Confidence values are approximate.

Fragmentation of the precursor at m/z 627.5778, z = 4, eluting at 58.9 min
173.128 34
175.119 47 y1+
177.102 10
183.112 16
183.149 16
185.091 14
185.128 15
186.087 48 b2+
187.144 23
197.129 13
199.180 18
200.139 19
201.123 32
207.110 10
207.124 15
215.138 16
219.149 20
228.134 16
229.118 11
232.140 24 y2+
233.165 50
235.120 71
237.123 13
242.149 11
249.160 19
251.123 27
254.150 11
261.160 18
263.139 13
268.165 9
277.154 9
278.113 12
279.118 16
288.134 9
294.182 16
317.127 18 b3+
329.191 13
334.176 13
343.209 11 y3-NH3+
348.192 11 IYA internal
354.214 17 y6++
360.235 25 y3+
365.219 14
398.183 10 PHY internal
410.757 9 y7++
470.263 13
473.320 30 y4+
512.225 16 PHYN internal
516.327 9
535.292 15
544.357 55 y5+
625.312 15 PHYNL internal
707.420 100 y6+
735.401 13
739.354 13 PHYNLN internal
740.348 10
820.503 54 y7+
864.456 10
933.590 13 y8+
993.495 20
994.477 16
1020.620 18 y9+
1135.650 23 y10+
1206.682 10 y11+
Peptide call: NAMFVPHYNLNAN[+0.9840]SIIYALKGR (confidence 0.50); alternatively NAMFVPHYNLNAN[+0.9840]SILYALKGR (confidence 0.50)

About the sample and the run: The digest was prepared with trypsin. The peptide ions were fragmented by HCD.